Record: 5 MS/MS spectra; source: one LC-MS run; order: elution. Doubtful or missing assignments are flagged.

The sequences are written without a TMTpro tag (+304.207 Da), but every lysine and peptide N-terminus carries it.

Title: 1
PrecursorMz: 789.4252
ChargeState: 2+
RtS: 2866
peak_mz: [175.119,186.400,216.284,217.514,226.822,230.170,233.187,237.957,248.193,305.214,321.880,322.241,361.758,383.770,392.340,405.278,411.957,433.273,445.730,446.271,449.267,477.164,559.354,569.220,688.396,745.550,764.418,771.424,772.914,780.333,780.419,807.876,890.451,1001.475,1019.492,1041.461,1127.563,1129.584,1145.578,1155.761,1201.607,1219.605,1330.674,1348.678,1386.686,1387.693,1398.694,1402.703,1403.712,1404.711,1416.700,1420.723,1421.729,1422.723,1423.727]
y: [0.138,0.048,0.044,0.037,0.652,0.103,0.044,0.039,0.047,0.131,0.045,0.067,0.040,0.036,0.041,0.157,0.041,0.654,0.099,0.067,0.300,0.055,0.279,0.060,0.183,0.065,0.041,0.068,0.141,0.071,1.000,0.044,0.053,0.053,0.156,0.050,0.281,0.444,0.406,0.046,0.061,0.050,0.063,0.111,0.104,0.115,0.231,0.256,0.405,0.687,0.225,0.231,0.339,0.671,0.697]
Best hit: QP[Oxidation]SQEELSIAR
How sure: likely, 70%
Not ruled out: something else [unlikely, 30%]
Ions assigned: precursor-H2O^2+ at 780.419 | b1 at 433.273 | y10 at 1145.578 | y10-H2O at 1127.563 | y5 at 559.354 | y6 at 688.396 | a1 at 405.278 | b6 at 1019.492 | y1 at 175.119 | tag ion at 305.214 | y4 at 446.271 | b8-H2O at 1201.607 | b5 at 890.451 | b6-H2O at 1001.475 | b8 at 1219.605

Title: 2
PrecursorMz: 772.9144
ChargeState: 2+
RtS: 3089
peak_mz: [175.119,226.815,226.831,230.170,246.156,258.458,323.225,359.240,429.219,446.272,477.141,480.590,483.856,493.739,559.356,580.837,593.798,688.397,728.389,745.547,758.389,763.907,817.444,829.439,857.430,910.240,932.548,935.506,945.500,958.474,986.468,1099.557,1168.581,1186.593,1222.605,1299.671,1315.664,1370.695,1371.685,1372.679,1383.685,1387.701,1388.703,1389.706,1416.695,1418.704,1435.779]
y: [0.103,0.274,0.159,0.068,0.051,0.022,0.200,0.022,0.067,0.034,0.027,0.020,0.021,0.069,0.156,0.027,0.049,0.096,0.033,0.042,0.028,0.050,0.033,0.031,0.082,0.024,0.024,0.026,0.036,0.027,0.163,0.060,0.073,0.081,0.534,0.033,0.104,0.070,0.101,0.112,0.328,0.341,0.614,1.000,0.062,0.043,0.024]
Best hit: Q[Ammonia-loss]PSQEELSIAR
How sure: likely, 65%
Not ruled out: something else [unlikely, 35%]
Ions assigned: b6 at 986.468 | y5 at 559.356 | y1 at 175.119 | y6 at 688.397 | b5 at 857.430 | b8 at 1186.593 | b8-H2O at 1168.581 | b7 at 1099.557 | y2 at 246.156 | precursor-H2O^2+ at 763.907 | y8 at 945.500 | y4 at 446.272 | y7 at 817.444 | b4 at 728.389 | b9 at 1299.671 | a5 at 829.439 | a6 at 958.474 | y3 at 359.240

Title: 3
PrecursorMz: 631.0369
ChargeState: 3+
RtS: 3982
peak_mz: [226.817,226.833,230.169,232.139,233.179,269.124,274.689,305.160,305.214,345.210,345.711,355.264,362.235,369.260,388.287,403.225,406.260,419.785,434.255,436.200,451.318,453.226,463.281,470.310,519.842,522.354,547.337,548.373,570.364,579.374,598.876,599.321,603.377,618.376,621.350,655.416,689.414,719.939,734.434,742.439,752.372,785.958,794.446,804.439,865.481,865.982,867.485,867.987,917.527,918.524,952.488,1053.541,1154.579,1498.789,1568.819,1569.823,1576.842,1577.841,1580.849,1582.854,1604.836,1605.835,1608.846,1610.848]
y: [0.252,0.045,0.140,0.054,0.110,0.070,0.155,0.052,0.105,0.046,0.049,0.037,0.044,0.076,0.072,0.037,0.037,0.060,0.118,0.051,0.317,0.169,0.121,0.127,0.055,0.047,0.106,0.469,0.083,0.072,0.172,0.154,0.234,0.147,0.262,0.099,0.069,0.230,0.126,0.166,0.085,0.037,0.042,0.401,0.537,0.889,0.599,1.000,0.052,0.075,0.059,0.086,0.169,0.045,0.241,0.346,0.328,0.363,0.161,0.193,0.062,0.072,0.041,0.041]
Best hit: KTTVTGIEMFR
How sure: probable, 90%
Formula: C72[13C]14H145N17[15N]4O23S
Ions assigned: b8^2+ at 719.939 | b6^2+ at 598.876 | y10 at 1154.579 | y3 at 453.226 | b3^2+ at 470.310 | tag ion at 305.214 | b7^2+ at 655.416 | y9 at 1053.541 | y6 at 752.372 | b5^2+ at 570.364 | b1^2+ at 369.260 | b2^2+ at 419.785 | y8 at 952.488 | b4^2+ at 519.842 | y2-NH3 at 305.160 | y3-NH3 at 436.200

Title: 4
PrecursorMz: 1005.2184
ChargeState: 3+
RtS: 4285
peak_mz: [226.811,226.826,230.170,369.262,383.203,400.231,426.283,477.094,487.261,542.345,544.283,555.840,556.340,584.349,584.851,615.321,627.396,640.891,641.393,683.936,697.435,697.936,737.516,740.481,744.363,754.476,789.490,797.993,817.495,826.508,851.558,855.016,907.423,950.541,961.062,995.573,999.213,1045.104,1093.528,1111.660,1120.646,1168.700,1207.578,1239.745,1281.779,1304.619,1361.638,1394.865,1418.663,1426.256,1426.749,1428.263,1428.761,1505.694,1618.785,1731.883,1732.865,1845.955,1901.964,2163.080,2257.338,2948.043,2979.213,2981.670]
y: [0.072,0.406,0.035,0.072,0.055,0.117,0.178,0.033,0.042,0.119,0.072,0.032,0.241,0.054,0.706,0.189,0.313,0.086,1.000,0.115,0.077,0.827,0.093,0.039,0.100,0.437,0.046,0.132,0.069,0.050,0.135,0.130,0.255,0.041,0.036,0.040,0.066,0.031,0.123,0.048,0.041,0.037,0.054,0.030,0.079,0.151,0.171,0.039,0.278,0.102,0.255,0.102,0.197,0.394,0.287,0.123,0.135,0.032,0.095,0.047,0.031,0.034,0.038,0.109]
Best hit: KNPYGIILSGGPNSVYEAGSPQR via the M+1 peak
How sure: confident, 99%
Formula: C122[13C]14H216N32[15N]4O40
Ions assigned: b6^2+ at 641.393 | b7^2+ at 697.936 | b5^2+ at 584.851 | b8^2+ at 754.476 | y15 at 1505.694 | y16 at 1618.785 | y14 at 1418.663 | y8 at 907.423 | b4^2+ at 556.340 | y6 at 615.321 | b2^2+ at 426.283 | y13 at 1361.638 | y12 at 1304.619 | b2 at 851.558 | b9^2+ at 797.993 | b11^2+ at 855.016 | y10 at 1093.528 | y3 at 400.231 | y7 at 744.363 | y19 at 1901.964 | b1 at 737.516 | b6 at 1281.779 | b1^2+ at 369.262 | y5 at 544.283 | b10-H2O^2+ at 817.495 | precursor-NH3^3+ at 999.213 | y3-NH3 at 383.203 | y11 at 1207.578 | b10^2+ at 826.508 | y4 at 487.261 | b14-NH3^2+ at 995.573 | b7 at 1394.865 | b5 at 1168.700 | b15-NH3^2+ at 1045.104

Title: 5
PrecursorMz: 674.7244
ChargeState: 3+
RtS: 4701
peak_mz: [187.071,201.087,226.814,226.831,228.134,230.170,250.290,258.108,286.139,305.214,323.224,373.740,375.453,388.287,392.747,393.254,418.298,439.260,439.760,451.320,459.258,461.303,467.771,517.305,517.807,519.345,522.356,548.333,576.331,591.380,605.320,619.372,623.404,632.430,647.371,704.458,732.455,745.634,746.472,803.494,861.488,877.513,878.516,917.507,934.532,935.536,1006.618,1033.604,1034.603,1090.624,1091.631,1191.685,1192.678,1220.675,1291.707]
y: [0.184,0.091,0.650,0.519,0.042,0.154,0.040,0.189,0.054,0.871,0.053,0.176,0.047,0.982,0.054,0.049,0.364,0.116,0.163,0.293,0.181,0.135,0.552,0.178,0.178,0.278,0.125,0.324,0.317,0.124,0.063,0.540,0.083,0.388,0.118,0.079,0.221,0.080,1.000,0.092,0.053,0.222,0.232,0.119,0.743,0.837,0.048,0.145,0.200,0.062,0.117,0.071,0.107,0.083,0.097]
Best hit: ITLNMGVGEAIAD[Dehydrated]K
How sure: probable, 90%
Formula: C77[13C]14H154N18[15N]4O26S
Ions assigned: b4 at 746.472 | tag ion at 305.214 | b6 M+1 at 935.536 | b6 at 934.532 | y3 at 619.372 | b3 at 632.430 | b1 at 418.298 | y2 at 548.333 | y1 at 451.320 | b2 at 519.345 | b5 M+1 at 878.516 | b5 at 877.513 | y4 at 732.455 | int(GEA) at 258.108 | b7 at 1033.604 | b6-NH3 at 917.507 | y5 at 803.494 | b8 at 1090.624 | int(VGE) at 286.139

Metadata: Cleaved with trypsin. Mass spectrometer: Orbitrap Fusion Lumos.